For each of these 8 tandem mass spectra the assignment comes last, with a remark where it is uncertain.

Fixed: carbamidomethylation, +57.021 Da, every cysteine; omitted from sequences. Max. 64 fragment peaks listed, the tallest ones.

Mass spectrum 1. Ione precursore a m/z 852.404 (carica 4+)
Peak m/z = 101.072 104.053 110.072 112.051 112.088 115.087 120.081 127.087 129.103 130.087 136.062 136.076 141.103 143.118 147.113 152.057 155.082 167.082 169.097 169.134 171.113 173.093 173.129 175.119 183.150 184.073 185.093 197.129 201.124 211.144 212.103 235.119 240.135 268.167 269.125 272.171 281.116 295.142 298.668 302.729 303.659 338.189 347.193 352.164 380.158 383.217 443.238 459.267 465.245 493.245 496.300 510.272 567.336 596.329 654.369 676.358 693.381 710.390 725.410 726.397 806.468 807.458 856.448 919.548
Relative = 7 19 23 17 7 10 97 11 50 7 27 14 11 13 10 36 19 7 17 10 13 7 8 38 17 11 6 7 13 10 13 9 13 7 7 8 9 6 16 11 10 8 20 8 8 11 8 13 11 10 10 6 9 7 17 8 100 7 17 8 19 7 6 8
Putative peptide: GPNGALPHRPNSFAGAMGGS[+79.9663]AVDDMLLPHGQVR, probability 45%; or GPNGALPHRPNS[+79.9663]FAGAMGGSAVDDMLLPHGQVR, probability 40%
Positional isomers that this scan does not fully resolve.
Species: Neurospora crassa | Neutral mass: 3405.587 Da
Fragment assignments (top candidate): {"imm(Q)": 101.07, "imm(M)": 104.05, "imm(H)": 110.07, "imm(R-NH3)": 112.09, "imm(F)": 120.08, "a2": 127.09, "int(AV-CO)": 143.12, "b2": 155.08, "int(AV)": 171.11, "y1": 175.12, "int(LP-CO)": 183.15, "int(LP)": 211.14, "int(PN)": 212.10, "int(PH)": 235.12, "b3": 269.13, "y5²⁺": 298.67, "y6²⁺": 347.19, "b5-NH3": 380.16, "y4": 459.27, "b6-NH3": 493.25, "b6": 510.27, "y5": 596.33, "y6-NH3": 676.36, "y6": 693.38, "y7": 806.47, "y8": 919.55}

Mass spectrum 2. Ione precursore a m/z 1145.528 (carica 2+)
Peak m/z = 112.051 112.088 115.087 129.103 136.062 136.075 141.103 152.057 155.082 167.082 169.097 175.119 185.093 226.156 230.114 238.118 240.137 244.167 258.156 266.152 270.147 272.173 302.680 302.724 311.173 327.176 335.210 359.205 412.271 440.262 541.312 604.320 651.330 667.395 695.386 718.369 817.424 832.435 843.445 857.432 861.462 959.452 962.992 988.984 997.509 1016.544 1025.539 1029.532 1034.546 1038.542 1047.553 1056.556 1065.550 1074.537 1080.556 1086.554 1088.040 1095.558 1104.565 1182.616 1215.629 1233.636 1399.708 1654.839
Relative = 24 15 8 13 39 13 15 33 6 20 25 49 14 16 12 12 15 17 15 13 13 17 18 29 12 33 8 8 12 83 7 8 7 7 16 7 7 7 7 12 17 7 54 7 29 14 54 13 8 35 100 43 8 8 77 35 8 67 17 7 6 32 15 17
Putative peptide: RTS[+79.9663]LPSAPS[+79.9663]PTAAGTSSVSLSR, probability 75%; or RT[+79.9663]SLPSAPS[+79.9663]PTAAGTSSVSLSR, probability 10%; or other, probability 15%
Positional isomers that this scan does not fully resolve.
Species: Neurospora crassa | Neutral mass: 2289.041 Da
Fragment assignments (top candidate): {"imm(R-NH3)": 112.09, "y1": 175.12, "int(AGT)": 230.11, "b2": 258.16, "int(PTA)": 270.15, "b3-H3PO4": 327.18, "b4-H3PO4": 440.26, "b7-H3PO4": 695.39, "y7-NH3": 718.37, "b9-H3PO4": 959.45, "y13-H2O": 1215.63, "y13": 1233.64, "y15-H3PO4": 1399.71, "y18-H3PO4": 1654.84}

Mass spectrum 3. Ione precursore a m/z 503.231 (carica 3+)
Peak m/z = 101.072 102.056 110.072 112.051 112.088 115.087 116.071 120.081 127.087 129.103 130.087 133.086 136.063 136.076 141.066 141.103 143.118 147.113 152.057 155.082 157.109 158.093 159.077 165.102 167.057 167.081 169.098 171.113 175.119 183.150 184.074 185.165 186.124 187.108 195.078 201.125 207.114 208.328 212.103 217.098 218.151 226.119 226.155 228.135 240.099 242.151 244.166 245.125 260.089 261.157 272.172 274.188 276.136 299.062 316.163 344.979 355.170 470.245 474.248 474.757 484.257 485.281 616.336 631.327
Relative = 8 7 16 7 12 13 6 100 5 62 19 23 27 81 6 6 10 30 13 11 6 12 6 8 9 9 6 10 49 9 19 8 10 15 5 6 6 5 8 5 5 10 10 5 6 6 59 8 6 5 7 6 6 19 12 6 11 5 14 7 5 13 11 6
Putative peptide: GKSAAS[+79.9663]FYSDGIPK, probability 55%; or GKS[+79.9663]AASFYSDGIPK, probability 20%; or GKSAASFY[+79.9663]SDGIPK, probability 15%
Positional isomers that this scan does not fully resolve.
Species: Neurospora crassa | Neutral mass: 1506.671 Da
Fragment assignments (top candidate): {"imm(F)": 120.08, "y1-H2O": 129.10, "y1-NH3": 130.09, "imm(Y)": 136.08, "y1": 147.11, "b2-NH3": 169.10, "b2": 186.12, "y2-H2O": 226.16, "y2": 244.17, "int(SDG)": 260.09, "b7-H3PO4²⁺": 316.16, "b6-H3PO4": 484.26, "y6": 616.34, "b7-H3PO4": 631.33}

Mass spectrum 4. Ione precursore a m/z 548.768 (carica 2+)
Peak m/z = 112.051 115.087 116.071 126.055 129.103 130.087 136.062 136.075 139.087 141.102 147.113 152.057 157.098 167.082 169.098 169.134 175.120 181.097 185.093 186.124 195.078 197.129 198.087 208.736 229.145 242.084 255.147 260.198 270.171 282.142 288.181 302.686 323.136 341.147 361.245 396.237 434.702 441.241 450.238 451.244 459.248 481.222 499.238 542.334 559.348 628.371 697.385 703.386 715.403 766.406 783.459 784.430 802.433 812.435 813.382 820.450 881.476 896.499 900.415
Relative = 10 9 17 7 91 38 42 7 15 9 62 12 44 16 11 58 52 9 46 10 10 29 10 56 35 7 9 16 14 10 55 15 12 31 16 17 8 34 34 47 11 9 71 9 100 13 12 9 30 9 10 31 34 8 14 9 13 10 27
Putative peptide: VPSSS[+79.9663]PTTIK, probability 90%; or VPSS[+79.9663]SPTTIK, probability 5%
Positional isomers that this scan does not fully resolve.
Modified residues: phosphorylation on S5 | Species: Neurospora crassa | Neutral mass: 1095.521 Da
Fragment assignments (top candidate): {"y1-H2O": 129.10, "y1-NH3": 130.09, "y1": 147.11, "a2": 169.13, "b2": 197.13, "y2": 260.20, "y3": 361.25, "y9-H3PO4²⁺": 450.24, "y9²⁺": 499.24, "y5": 559.35, "y6-H3PO4": 628.37, "y7-H3PO4": 715.40, "y8-H3PO4": 802.43, "y7": 813.38, "y8": 900.42}

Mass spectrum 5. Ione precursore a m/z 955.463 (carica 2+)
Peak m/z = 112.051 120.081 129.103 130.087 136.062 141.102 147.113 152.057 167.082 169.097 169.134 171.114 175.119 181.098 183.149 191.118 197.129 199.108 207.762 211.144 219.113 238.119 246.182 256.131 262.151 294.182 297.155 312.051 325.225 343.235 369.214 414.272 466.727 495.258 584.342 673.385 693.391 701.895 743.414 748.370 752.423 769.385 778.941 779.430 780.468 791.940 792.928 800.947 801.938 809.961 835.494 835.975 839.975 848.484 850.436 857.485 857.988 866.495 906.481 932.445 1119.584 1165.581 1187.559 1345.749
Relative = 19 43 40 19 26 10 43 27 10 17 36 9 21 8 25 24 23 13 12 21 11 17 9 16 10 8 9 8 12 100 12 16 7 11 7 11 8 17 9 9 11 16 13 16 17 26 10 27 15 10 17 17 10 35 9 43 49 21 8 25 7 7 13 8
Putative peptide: IPTGPAAT[+79.9663]SRPVST[+79.9663]APVK, probability 25%; or IPTGPAAT[+79.9663]SRPVS[+79.9663]TAPVK, probability 25%; or IPTGPAATS[+79.9663]RPVST[+79.9663]APVK, probability 15%; or IPTGPAATS[+79.9663]RPVS[+79.9663]TAPVK, probability 15%; or other, probability 20%
Positional isomers that this scan does not fully resolve.
Neutral mass: 1908.911 Da
Fragment assignments (top candidate): {"y1-H2O": 129.10, "y1-NH3": 130.09, "y1": 147.11, "a2": 183.15, "b2": 211.14, "int(PTG-H2O)": 238.12, "y2": 246.18, "int(PTG)": 256.13, "b3-H2O": 294.18, "int(GPAA)": 297.16, "y3-H2O": 325.23, "y3": 343.24, "b4": 369.21, "y4": 414.27, "int(PTGPAA)": 495.26, "y6-H3PO4": 584.34, "y8-H3PO4": 780.47, "parent-H3PO4²⁺": 906.48}

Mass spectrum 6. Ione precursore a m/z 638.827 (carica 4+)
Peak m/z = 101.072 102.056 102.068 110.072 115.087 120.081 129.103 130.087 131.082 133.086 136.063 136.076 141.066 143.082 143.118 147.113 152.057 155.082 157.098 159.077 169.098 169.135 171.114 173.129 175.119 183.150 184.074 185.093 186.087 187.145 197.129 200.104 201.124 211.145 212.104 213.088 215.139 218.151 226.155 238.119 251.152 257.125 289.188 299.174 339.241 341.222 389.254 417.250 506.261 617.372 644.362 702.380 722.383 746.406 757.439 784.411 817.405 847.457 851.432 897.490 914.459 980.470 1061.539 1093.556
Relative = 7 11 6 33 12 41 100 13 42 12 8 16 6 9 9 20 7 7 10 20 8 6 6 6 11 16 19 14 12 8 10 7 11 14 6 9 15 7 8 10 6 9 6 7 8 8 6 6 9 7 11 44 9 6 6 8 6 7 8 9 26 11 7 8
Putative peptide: SAT[+79.9663]GPPIHGAAIPLKFPDPVNTGSK, probability 70%; or S[+79.9663]ATGPPIHGAAIPLKFPDPVNTGSK, probability 15%
Positional isomers that this scan does not fully resolve.
Species: Neurospora crassa | Neutral mass: 2551.279 Da
Fragment assignments (top candidate): {"imm(H)": 110.07, "imm(F)": 120.08, "y1-H2O": 129.10, "y1-NH3": 130.09, "a2": 131.08, "b2-H2O": 141.07, "y1": 147.11, "b2": 159.08, "int(GAA)": 200.10, "int(PLK)": 339.24, "int(LKF)": 389.25, "y5": 506.26, "y7": 702.38, "y8": 817.41, "parent³⁺": 851.43, "y9": 914.46, "y10": 1061.54}

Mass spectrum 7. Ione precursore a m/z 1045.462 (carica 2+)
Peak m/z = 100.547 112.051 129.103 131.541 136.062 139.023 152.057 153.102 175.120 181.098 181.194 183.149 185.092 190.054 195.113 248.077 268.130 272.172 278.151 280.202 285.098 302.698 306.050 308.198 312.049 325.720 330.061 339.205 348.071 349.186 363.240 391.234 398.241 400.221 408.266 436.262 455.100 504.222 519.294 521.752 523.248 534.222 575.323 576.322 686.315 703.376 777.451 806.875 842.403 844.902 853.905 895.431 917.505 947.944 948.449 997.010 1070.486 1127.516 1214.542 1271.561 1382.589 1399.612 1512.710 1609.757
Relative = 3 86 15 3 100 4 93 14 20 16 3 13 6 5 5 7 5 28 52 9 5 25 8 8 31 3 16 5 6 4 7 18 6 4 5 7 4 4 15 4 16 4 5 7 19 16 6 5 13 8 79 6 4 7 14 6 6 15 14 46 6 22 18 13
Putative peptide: TTT[+79.9663]PPIQGSGGGNGVYSSSSR, probability 80%; or T[+79.9663]TTPPIQGSGGGNGVYSSSSR, probability 10%; or TT[+79.9663]TPPIQGSGGGNGVYSSSSR, probability 5%
Positional isomers that this scan does not fully resolve.
Species: Neurospora crassa | Neutral mass: 2088.909 Da
Fragment assignments (top candidate): {"y1": 175.12, "b2-H2O": 185.09, "int(PPI)": 308.20, "int(PIQ)": 339.21, "y3": 349.19, "y5": 523.25, "y6": 686.32, "y8": 842.40, "y18-H2O²⁺": 844.90, "y18²⁺": 853.91, "y19-H3PO4²⁺": 895.43, "y11": 1070.49, "y12": 1127.52, "y13": 1214.54, "y14": 1271.56, "y15-NH3": 1382.59, "y15": 1399.61, "y16": 1512.71, "y17": 1609.76}

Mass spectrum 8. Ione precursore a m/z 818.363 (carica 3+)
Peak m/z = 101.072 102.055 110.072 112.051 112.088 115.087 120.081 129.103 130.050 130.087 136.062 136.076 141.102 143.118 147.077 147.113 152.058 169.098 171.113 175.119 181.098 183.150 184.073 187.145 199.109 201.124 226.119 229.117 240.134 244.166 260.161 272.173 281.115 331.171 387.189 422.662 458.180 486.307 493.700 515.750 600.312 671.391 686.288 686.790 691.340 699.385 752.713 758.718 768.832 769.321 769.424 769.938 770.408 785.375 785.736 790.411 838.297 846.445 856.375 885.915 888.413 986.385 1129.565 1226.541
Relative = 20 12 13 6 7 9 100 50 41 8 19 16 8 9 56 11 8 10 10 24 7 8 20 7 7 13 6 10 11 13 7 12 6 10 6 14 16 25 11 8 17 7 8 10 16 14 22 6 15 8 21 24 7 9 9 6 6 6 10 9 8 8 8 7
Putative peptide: RHS[+79.9663]YYGAALQPTTASGSGYEEK, probability 70%; or RHSY[+79.9663]YGAALQPTTASGSGYEEK, probability 10%; or RHSYY[+79.9663]GAALQPTTASGSGYEEK, probability 10%
Positional isomers that this scan does not fully resolve.
Species: Neurospora crassa | Neutral mass: 2452.067 Da
Fragment assignments (top candidate): {"imm(Q)": 101.07, "imm(E)": 102.06, "imm(H)": 110.07, "imm(R-NH3)": 112.09, "y1-H2O": 129.10, "y1-NH3": 130.09, "imm(Y)": 136.08, "y1": 147.11, "y3-H2O": 387.19, "b6²⁺": 422.66, "b7²⁺": 458.18, "b8²⁺": 493.70, "y7": 769.32, "y8": 856.38, "b8-H3PO4": 888.41, "b8": 986.39, "b10-H3PO4": 1129.57, "y12": 1226.54}

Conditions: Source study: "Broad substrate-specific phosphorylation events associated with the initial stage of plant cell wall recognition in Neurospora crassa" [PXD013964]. Organism: Neurospora crassa. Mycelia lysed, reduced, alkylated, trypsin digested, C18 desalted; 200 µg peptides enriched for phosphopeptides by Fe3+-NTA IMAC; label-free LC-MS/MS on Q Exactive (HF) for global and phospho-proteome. Experimental condition: strain: FGSC 2489; genotype: wild type; medium: Vogel's salts, pre-grown on 2% sucrose; treatment: D-xylose; dose: 2 mM; time: 2 minute; extract: IMAC phosphopeptide enrichment. The enzyme used for digestion was trypsin.